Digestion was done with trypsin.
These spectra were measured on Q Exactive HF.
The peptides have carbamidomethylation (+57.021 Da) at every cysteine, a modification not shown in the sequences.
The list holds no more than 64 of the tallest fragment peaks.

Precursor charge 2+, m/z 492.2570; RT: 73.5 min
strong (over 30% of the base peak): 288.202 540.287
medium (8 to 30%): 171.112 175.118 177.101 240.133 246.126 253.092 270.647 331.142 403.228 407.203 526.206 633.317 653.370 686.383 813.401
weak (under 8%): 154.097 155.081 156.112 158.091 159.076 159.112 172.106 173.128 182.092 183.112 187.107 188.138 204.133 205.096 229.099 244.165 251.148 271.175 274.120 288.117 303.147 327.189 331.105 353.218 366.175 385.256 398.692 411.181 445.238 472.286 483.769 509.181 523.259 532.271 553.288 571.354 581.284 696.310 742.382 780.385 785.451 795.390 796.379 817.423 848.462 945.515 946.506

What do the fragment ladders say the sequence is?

The neutral mass of the precursor (m/z 492.2570, 2+) is 982.499 Da.

In the y series, reading runs from the C-terminus and begins at water plus a proton (19.018):
y1 175.118: +156.100 = R
y2 288.202: +113.084 = L/I
y3 403.228: +115.026 = perhaps D
y4 540.287: +137.059 = H
y5 653.370: +113.083 = L/I
Last y ion to whole peptide (MH+): 330.14 = an unread stretch

b ions read from the N-terminal end; the starting point is a proton (1.007):
b 331.142: +330.135 = an unread stretch
b 581.284: +250.142 = possibly H + L/I
b 696.310: +115.026 = perhaps D
Going from the last b ion to the whole peptide (MH+ minus water): 269.19 = possibly L/I + R

Putting the steps together: {330.135}LH{115.026}LR. This is not a full sequence. Any L could be I.

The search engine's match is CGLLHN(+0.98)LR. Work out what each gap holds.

330.135 = C(+57.02)GL (calculated 330.136)
115.026 = N(+0.98) (calculated 115.027)
Whole peptide: calculated 982.502 Da, measured 982.499.

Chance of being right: 99%
Peak assignments:
175.118: y(1)
288.202: y(2)
403.228: y(3)
540.287: y(4)
270.647: y(4)²⁺
653.370: y(5)
327.189: y(5)²⁺
331.142: b(3)
581.284: b(5)
696.310: b(6)
158.091: y(1)-NH3
271.175: y(2)-NH3
523.259: y(4)-NH3
303.147: a(3)
553.288: a(5)
171.112: internal GL
251.148: internal LH
253.092: internal HN(+0.98)
366.175: internal LHN(+0.98)